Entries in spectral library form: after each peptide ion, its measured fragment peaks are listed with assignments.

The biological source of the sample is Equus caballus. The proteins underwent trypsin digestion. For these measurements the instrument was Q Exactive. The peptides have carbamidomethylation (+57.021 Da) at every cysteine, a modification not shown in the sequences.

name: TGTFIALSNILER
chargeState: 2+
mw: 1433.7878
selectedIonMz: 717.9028
ms2:
  101.071: 55
  102.055: 64  # Imm-E
  103.054: 44
  110.071: 180
  120.081: 999  # Imm-F
  127.087: 71
  129.102: 232
  130.086: 53
  131.081: 43  # a2
  136.075: 228
  147.112: 107
  155.081: 73
  156.077: 72
  159.076: 170  # b2
  170.096: 83
  171.112: 43
  175.118: 246  # y1
  185.128: 53  # int. IA
  186.123: 47
  187.107: 39
  197.128: 53
  201.123: 43  # int. LS
  203.139: 77
  207.097: 38
  214.118: 76
  215.102: 41
  215.138: 75
  216.098: 52
  217.097: 60
  221.128: 82  # int. TF-CO
  227.102: 97
  228.134: 52  # int. NI
  231.112: 44  # int. TF-H2O
  233.164: 136  # int. FI-CO
  235.107: 69
  242.113: 287  # b3-H2O
  242.149: 40
  246.181: 92
  249.123: 56  # int. TF
  260.124: 173  # b3
  261.160: 69  # int. FI
  262.118: 388
  288.134: 51
  310.176: 45
  315.166: 57  # int. LSN
  316.165: 43
  326.170: 75
  361.186: 199
  362.206: 40  # int. TFI
  380.159: 106
  389.181: 102  # b4-H2O
  417.176: 41
  417.246: 43  # y3
  434.247: 45
  472.276: 236
  563.281: 85
  571.345: 40
  605.331: 98
  644.373: 39  # y5
  731.402: 192  # y6
  844.487: 232  # y7
  915.523: 514  # y8
  1028.609: 205  # y9
  1175.671: 50  # y10
Reliability: 99%

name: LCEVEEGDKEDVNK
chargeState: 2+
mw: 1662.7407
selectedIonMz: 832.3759
ms2:
  102.055: 364  # Imm-E
  126.055: 104
  129.102: 830  # y1-H2O
  130.086: 307  # y1-NH3
  131.118: 999
  133.043: 239  # Imm-C(cam)
  147.112: 260  # y1
  157.133: 208
  183.113: 467
  186.075: 115
  199.071: 237
  201.123: 135
  209.091: 155
  226.118: 275
  244.128: 187  # y2-NH3
  246.127: 428  # a2
  257.095: 230
  261.155: 441  # y2
  262.085: 220  # int. CE-CO
  274.121: 986  # b2
  290.080: 671  # int. CE
  312.154: 560
  360.223: 159  # y3
  389.147: 316  # int. CEV
  403.164: 841  # b3
  452.947: 108
  475.249: 170  # y4
  502.230: 131  # b4
  604.291: 69  # y5
  644.285: 125
  732.388: 222  # y6
  773.328: 125
  776.336: 171
  902.371: 175
  904.436: 270  # y8
  1033.474: 176  # y9
  1144.503: 160  # y10-H2O
  1162.519: 246  # y10
  1163.526: 248  # y10 isotope
  1261.582: 184  # y11
  1391.630: 116
Reliability: 99%

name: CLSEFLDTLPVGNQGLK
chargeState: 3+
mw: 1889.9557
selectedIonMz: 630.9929
ms2:
  101.071: 95  # Imm-Q
  102.055: 75  # Imm-E
  110.071: 182
  112.087: 131
  115.087: 73
  120.081: 536  # Imm-F
  127.087: 113
  129.102: 425  # y1-H2O
  130.086: 118  # y1-NH3
  133.043: 113  # a1
  133.086: 156
  136.075: 223
  140.082: 75
  143.118: 94
  147.113: 250  # y1
  155.081: 145
  158.092: 145
  169.097: 85
  169.133: 469
  170.096: 88
  171.112: 77
  173.092: 71
  175.119: 290
  183.112: 72
  197.128: 140
  199.071: 146
  200.139: 72
  201.123: 73
  203.138: 101
  212.139: 122
  215.113: 118
  217.082: 153
  229.118: 94
  235.107: 359
  243.117: 518
  246.127: 342  # a2
  255.145: 788
  260.160: 70
  263.102: 227
  272.171: 93
  274.121: 185  # b2
  295.142: 70
  303.170: 239
  312.166: 999
  317.218: 79  # y3
  329.193: 93
  360.191: 134
  361.154: 95  # b3
  364.149: 175  # int. SEF
  368.193: 111  # int. PVGN
  377.145: 161
  406.734: 102  # y8++
  425.250: 284
  428.251: 75  # y4-NH3
  472.185: 85  # b4-H2O
  490.197: 106  # b4
  519.240: 153
  520.223: 141
  616.340: 420  # y6
  637.264: 127  # b5
  715.409: 175  # y7
  754.418: 75
  773.429: 680
  812.460: 626  # y8
Reliability: 99%

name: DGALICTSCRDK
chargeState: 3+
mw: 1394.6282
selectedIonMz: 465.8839
ms2:
  101.071: 125  # int. GA-CO
  102.055: 78
  110.024: 39
  110.071: 202
  114.091: 92
  115.087: 43
  116.017: 40
  120.081: 76
  127.050: 194
  129.066: 56  # int. GA
  129.102: 298  # y1-H2O
  130.086: 142  # y1-NH3
  131.118: 195
  133.043: 263  # Imm-C(cam)
  136.075: 107
  145.061: 385  # a2
  147.113: 150  # y1
  156.029: 51
  157.133: 204  # int. AL-CO
  171.076: 77
  173.055: 999  # b2
  175.119: 88
  181.060: 60
  183.113: 50
  183.149: 108
  185.128: 89  # int. AL
  189.069: 55
  197.128: 42
  198.087: 63
  199.071: 93
  199.180: 373  # int. LI-CO
  200.139: 110
  204.134: 61
  211.144: 41
  216.097: 88  # a3
  227.175: 58  # int. LI
  234.090: 75  # int. CT-CO
  242.149: 62  # int. GAL
  244.092: 306  # b3
  246.127: 43  # int. IC-CO
  252.134: 47
  262.084: 52  # int. CT
  262.139: 40  # y2
  274.121: 66  # int. IC
  383.679: 61  # y6++
  391.178: 48
  400.671: 39
  455.181: 112  # y7-NH3++
  463.694: 374  # y7++
  520.236: 94  # y8++
  537.207: 55
  578.271: 88  # y4
  638.256: 72
  665.302: 308  # y5
  703.354: 50
  720.345: 117
  748.338: 44  # y6-H2O
  766.349: 427  # y6
  780.275: 42
  798.283: 93
  833.428: 52
  909.357: 76  # y7-NH3
  926.379: 483  # y7
  1039.464: 85  # y8
Reliability: 99%